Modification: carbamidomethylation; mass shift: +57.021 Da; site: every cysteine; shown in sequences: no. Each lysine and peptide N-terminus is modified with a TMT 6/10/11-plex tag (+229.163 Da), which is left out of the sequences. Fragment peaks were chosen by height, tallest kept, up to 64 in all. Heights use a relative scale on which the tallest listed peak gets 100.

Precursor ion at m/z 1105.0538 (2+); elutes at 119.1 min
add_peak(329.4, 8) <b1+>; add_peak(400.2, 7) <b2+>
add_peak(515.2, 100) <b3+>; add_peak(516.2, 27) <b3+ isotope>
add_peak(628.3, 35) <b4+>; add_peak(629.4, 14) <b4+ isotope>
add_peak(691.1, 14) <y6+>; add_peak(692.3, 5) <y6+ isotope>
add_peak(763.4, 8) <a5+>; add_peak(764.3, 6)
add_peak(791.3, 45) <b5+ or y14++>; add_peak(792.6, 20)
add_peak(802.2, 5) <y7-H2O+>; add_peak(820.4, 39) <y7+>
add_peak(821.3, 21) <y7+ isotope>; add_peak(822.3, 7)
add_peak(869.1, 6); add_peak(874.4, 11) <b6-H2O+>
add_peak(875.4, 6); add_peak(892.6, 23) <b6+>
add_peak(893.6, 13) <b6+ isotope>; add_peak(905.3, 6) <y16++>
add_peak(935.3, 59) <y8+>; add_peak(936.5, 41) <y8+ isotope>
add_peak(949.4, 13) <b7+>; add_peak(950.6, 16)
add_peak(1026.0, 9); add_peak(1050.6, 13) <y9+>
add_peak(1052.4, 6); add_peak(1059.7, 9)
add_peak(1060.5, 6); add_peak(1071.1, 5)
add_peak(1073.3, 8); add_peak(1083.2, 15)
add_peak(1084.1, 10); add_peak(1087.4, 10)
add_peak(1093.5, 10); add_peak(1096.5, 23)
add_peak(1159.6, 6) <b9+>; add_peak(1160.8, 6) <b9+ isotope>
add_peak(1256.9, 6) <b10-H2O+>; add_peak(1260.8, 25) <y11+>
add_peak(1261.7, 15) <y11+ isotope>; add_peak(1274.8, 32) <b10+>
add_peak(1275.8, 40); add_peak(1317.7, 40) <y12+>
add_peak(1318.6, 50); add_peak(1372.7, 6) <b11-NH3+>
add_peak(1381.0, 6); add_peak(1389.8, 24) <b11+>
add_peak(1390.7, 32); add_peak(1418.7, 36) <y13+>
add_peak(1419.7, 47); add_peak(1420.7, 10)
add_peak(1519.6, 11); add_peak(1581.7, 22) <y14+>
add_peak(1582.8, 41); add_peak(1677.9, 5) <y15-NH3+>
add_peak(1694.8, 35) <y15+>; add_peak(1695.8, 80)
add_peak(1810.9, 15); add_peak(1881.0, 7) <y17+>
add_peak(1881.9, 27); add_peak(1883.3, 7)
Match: VAN[Deamidated]LYTGPLDDECATAIR
Match probability: 99%
Modifications: deamidation on N3; Formula: C92[13C]4H154N23[15N]O33S; Precursor mass error: -0.2 ppm; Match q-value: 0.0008; Measured neutral mass: 2208.093 Da; Order taken from the database: P8-L9, C13-R18

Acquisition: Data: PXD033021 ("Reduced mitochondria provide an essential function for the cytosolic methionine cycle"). Species sampled: Paratrimastix pyriformis. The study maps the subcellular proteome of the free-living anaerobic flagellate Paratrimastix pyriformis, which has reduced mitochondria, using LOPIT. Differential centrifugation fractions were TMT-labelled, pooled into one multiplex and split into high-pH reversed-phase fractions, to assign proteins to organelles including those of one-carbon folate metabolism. Experimental condition: material: cells; tmt channels: differential centrifugation subcellular fractions (LOPIT). Digestion protease: trypsin. The instrument in this experiment was Orbitrap Fusion; ions were fragmented by CID. Fragment m/z values are accurate only to about 0.5.